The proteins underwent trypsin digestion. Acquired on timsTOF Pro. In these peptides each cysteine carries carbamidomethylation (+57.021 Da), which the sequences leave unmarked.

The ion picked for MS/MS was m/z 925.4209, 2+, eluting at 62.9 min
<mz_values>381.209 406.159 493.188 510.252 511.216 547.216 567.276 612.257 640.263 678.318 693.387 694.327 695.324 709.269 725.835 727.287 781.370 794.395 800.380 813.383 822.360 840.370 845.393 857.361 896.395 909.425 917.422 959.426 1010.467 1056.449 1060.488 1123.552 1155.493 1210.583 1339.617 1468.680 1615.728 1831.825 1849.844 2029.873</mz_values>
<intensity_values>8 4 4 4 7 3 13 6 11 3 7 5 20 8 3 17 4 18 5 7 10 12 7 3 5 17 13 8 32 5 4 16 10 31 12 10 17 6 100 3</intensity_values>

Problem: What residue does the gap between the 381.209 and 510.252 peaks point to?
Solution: They sit 129.043 apart, and that matches glutamate (E) (residue mass 129.043).

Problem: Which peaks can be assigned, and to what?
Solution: 381.209: y3 +YAK | 510.252: y4 +E | 567.276: y5 +G | 695.324: y6 +Q | 794.395: y7 +V | 909.425: y8 +D | 1010.467: y9 +T | 1123.552: y10 +L | 1210.583: y11 +S | 1339.617: y12 +E | 1468.680: y13 +E | 1615.728: y14 +F | 511.216: b4 | 640.263: b5 +E | 727.287: b6 +S | 840.370: b7 +L | 1056.449: b9 +TD | 1155.493: b10 +V | 725.835: y13-H2O++ | 709.269: b6-H2O | 822.360: b7-H2O | 612.257: a5 | 1849.844: parent | 406.159: int(FEE) | 493.188: int(FEES)

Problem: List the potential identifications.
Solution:
#1 YAFEESLTDVQGEYAK | 99%